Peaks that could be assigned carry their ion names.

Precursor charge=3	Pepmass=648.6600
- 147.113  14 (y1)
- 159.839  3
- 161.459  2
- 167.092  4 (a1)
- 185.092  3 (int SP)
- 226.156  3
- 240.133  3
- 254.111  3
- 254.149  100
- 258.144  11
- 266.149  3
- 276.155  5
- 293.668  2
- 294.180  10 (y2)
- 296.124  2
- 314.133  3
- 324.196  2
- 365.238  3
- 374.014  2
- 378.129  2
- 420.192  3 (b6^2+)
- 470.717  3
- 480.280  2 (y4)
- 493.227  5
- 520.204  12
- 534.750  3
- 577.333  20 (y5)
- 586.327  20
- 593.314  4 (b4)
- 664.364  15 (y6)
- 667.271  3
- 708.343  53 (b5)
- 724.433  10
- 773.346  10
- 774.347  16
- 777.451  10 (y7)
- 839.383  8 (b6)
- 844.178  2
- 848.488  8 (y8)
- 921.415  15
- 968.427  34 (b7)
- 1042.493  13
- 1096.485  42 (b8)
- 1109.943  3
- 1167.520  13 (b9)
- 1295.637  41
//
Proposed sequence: (+57.02)-HRLEDMEQALSPSVFK, weak, 60% / H(+57.02)RLEDMEQALSPSVFK, very weak, 10%
Measured neutral mass: 1942.958 Da

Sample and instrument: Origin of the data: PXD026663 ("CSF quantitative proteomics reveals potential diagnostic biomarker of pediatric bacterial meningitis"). The sample was sourced from Homo sapiens. Conditions of this sample: material: cerebrospinal fluid. Protease: trypsin. The experiment used Q Exactive as its mass spectrometer. Fragments with a clear isotope pattern were recalculated as singly charged ions.